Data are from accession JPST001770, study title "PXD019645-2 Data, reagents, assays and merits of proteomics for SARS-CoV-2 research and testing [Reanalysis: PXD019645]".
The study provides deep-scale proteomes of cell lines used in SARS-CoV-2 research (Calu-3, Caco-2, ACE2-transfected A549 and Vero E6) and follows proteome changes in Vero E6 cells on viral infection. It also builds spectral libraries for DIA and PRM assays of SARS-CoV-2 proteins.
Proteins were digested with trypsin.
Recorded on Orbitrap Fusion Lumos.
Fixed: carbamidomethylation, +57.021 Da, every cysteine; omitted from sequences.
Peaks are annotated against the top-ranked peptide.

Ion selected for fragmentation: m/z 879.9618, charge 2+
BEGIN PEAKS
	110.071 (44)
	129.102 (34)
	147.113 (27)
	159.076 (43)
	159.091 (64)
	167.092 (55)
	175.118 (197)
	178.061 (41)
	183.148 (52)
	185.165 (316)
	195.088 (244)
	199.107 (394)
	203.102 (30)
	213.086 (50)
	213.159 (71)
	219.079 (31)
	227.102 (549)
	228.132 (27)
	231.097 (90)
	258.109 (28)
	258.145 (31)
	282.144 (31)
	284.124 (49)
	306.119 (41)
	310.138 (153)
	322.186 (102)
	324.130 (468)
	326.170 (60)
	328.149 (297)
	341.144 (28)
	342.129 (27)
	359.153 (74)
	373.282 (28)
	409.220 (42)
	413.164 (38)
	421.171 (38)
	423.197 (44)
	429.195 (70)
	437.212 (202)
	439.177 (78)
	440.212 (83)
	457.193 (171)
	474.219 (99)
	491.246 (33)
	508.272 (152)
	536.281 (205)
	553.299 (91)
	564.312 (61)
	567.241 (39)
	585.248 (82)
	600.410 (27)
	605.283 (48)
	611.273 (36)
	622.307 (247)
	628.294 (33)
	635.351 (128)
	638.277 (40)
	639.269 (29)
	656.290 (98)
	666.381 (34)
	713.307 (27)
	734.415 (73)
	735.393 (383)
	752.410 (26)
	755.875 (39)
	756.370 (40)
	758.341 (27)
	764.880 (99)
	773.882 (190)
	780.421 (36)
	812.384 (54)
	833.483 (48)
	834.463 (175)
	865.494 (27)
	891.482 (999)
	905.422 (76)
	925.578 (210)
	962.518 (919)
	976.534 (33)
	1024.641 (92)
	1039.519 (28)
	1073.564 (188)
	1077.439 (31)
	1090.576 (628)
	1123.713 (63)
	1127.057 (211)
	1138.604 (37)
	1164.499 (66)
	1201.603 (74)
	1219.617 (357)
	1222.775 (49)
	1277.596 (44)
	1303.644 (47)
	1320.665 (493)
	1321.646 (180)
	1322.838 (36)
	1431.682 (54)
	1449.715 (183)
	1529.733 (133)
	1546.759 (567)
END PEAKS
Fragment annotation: 175.118 y1, 322.186 y2, 622.307 y4, 735.393 y5, 834.463 y6, 891.482 y7, 962.518 y8, 1090.576 y9, 1219.617 y10, 1320.665 y11, 1449.715 y12, 1546.759 y13, 773.882 y13(2+), 213.159 b2, 605.283 y4-NH3, 1201.603 y10-H2O, 1303.644 y11-NH3, 1529.733 y13-NH3, 764.880 y13-H2O(2+), 185.165 a2, 199.107 PE-CO internal, 203.102 ET-CO internal, 213.086 ET-H2O internal, 227.102 PE internal, 228.132 LN internal, 231.097 ET internal, 258.109 EQ internal, 310.138 PET-H2O internal, 328.149 PET internal, 341.144 TEQ-H2O internal, 359.153 TEQ internal, 457.193 PETE internal, 585.248 PETEQ internal, 656.290 PETEQA internal, 159.091 immonium W
Suggested sequence: VIPETEQAGVLNWFR
Certainty: 99%
Molecular formula: C81H123N21O23 | Error: -0.6 ppm | Stretches of unproven order: V1-I2, N12-W13